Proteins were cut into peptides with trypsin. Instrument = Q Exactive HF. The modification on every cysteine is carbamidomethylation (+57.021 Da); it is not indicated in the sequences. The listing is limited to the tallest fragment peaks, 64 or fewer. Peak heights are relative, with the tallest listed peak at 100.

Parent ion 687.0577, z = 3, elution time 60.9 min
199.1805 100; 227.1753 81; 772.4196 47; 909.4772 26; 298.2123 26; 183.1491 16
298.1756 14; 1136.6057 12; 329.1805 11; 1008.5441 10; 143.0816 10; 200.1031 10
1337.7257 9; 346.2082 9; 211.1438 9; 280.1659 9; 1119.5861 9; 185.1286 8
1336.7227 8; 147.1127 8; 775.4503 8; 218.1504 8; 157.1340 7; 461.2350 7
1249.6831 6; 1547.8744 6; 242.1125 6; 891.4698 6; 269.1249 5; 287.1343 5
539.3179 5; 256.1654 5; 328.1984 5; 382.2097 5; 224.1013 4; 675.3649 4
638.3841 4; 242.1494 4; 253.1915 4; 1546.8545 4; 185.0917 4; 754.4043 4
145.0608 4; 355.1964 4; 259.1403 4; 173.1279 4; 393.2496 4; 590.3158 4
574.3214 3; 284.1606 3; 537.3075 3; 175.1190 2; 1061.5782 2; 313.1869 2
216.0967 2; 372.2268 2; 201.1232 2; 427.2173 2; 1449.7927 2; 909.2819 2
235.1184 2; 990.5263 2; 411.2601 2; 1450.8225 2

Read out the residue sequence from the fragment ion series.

Precursor m/z 687.0577, charge 3+, neutral mass 2058.151 Da.

We read the y series from the C-terminus, starting from water plus a proton (19.018):
y1 147.1127: +128.0949 = K
y2 218.1504: +71.0377 = A
y3 346.2082: +128.0578 = Q
y4 461.2350: +115.0268 = D
y5 574.3214: +113.0864 = L/I
y6 675.3649: +101.0435 = T
y7 772.4196: +97.0547 = P
y8 909.4772: +137.0576 = H
y9 1008.5441: +99.0669 = V
y10 1136.6057: +128.0616 = Q
y11 1249.6831: +113.0774 = L/I
y12 1336.7227: +87.0396 = S
y13 1449.7927: +113.0700 = L/I
y14 1546.8545: +97.0618 = P
How far from the last y ion to MH+? 512.30 = a gap that this step does not resolve

The b ladder begins at 1.007 (a proton) and is read from the N-terminus:
b2 227.1753: +226.1680 = possibly L/I + L/I
b3 298.2123: +71.0370 = A

Joining the ladders at b 298.2123 and y 1546.8545: 215.10 = a gap, perhaps N + T, or Q + S

Reading, N- to C-terminus: [226.1680 Da]A[215.10 Da]PLSLQVHPTLDQAK (unresolved stretches are given as masses). Each L may be isoleucine.

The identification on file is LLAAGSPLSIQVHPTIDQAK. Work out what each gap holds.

LL accounts for the 226.1680 gap (calc. 226.168).
AGS accounts for the 215.10 gap (calc. 215.091).
Its calculated mass is 2058.147 Da, and the precursor gives 2058.151.

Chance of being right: 0.99
Peak annotations: 143.0816 -> int AA, 145.0608 -> int GS, 147.1127 -> y1, 157.1340 -> int LA-CO, 183.1491 -> int PL-CO, 185.0917 -> int SP, 185.1286 -> int LA, 199.1805 -> a2, 200.1031 -> int QA, 201.1232 -> y2-NH3, 211.1438 -> int PL, 216.0967 -> int AGS, 218.1504 -> y2, 224.1013 -> int GSP-H2O, 227.1753 -> b2, 235.1184 -> int HP, 242.1125 -> int GSP, 242.1494 -> int IQ, 256.1654 -> int LAA, 280.1659 -> int SPL-H2O, 287.1343 -> int AAGS, 298.1756 -> int SPL, 298.2123 -> b3, 313.1869 -> int LAAG, 328.1984 -> y3-H2O, 329.1805 -> y3-NH3, 346.2082 -> y3, 355.1964 -> int GSPL, 411.2601 -> int PLSI, 427.2173 -> int PTID, 461.2350 -> y4, 539.3179 -> int PLSIQ, 574.3214 -> y5, 638.3841 -> int PLSIQV, 675.3649 -> y6, 754.4043 -> y7-H2O, 772.4196 -> y7, 891.4698 -> y8-H2O, 909.4772 -> y8, 1008.5441 -> y9, 1119.5861 -> y10-NH3, 1136.6057 -> y10, 1249.6831 -> y11, 1336.7227 -> y12, 1337.7257 -> y12 M+1, 1449.7927 -> y13, 1546.8545 -> y14